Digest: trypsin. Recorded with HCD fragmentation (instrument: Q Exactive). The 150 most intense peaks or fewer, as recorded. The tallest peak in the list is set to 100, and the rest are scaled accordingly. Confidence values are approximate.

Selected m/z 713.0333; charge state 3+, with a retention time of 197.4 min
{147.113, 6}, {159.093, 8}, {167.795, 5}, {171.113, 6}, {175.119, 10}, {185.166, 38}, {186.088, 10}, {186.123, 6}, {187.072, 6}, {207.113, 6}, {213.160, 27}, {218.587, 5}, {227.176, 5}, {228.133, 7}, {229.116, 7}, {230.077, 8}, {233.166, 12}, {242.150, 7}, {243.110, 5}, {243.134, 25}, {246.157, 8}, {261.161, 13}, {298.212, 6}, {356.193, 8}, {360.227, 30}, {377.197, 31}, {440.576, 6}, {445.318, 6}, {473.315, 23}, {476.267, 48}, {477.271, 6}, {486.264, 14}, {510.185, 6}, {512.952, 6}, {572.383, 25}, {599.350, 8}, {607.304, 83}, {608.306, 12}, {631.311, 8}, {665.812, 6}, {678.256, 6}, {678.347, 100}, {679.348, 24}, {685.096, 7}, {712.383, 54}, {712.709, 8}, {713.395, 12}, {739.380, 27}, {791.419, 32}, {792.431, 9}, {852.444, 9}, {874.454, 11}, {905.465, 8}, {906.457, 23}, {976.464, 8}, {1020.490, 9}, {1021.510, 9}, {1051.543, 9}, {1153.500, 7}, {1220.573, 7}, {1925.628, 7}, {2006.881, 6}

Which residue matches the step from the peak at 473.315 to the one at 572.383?
The difference is 99.068, which corresponds to valine (V), residue mass 99.068.

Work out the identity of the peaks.
175.119: y(1)+ +R, 246.157: y(2)+ +A, 377.197: y(3)+ +M, 476.267: y(4)+ +V, 607.304: y(5)+ +M, 678.347: y(6)+ +A, 791.419: y(7)+ +L, 906.457: y(8)+ +D, 1020.490: y(9)+ +N, 1220.573: y(11)+ +EA, 213.160: b(2)+ +VI, 360.227: b(3)+ +F, 473.315: b(4)+ +L, 572.383: b(5)+ +V, 185.166: a(2)+, 445.318: a(4)+, 186.088: internal AN, 229.116: internal DL, 230.077: internal ND, 233.166: internal IF-CO, 261.161: internal IF, 477.271: y(4)+ iso1, 608.306: y(5)+ iso1, 679.348: y(6)+ iso1

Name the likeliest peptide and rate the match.
1. VIFLVNSGSEANDLAMVMAR	confident

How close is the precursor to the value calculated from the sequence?
The mass error is +3.4 ppm, as the calculated m/z is 713.0309.